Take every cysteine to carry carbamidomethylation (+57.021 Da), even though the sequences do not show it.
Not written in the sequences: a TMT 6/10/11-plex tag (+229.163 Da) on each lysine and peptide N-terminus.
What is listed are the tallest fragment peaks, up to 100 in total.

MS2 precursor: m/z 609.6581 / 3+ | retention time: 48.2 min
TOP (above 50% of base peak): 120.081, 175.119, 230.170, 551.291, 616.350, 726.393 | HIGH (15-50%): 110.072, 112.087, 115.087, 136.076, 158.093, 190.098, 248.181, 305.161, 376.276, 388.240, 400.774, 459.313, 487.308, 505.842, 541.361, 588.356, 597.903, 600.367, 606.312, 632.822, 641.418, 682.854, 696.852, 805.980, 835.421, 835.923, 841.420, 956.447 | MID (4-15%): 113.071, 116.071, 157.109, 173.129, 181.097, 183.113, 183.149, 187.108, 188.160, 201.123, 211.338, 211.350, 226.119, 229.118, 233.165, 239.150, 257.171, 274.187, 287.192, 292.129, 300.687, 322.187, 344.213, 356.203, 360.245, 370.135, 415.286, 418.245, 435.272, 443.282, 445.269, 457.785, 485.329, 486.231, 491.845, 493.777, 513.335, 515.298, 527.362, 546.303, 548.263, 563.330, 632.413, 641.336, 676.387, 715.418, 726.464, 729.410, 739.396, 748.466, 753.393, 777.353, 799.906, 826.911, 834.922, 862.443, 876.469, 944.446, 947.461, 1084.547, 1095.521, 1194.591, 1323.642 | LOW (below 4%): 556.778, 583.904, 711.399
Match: GTVEVRDDYQLFR
How sure: almost certain
Modifications: only the fixed ones
Share of listed intensity explained: 61%
Bond coverage: 12 of 12
Protein's organism: Synechococcus elongatus
Observed mass: 1825.952 Da
Residues the ladder does not order: none
Peak identities: R-NH3 immonium at 112.087; F immonium at 120.081; Y immonium at 136.076; y1-H2O at 157.109; y1-NH3 at 158.093; internal-TV-CO at 173.129; y1 at 175.119; internal-TV-H2O at 183.113; internal-TV at 201.123; internal-VE at 229.118; tag ion at 230.170; b1 at 287.192; internal-YQ at 292.129; y2-NH3 at 305.161; y2 at 322.187; a2 at 360.245; b2 at 388.240; y3-NH3 at 418.245; y3 at 435.272; a3 at 459.313; internal-VRDD at 486.231; b3 at 487.308; b7²⁺ at 493.777; y4-NH3 at 546.303; y8-NH3²⁺ at 548.263; b8²⁺ at 551.291; y8²⁺ at 556.778; y4 at 563.330; a4 at 588.356; y9²⁺ at 606.312; b4 at 616.350; b9²⁺ at 632.822; b10²⁺ at 696.852; b5 at 715.418; y5 at 726.393; b11²⁺ at 753.393; y6 at 841.420; y7 at 956.447; b8-NH3 at 1084.547; y8-NH3 at 1095.521; y9-NH3 at 1194.591; y10-NH3 at 1323.642

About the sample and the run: Biological source: Synechococcus elongatus PCC 7942 = FACHB-805. Recorded for this sample: strain: PCC 7942. Digestion enzyme: trypsin. Run on Q Exactive HF.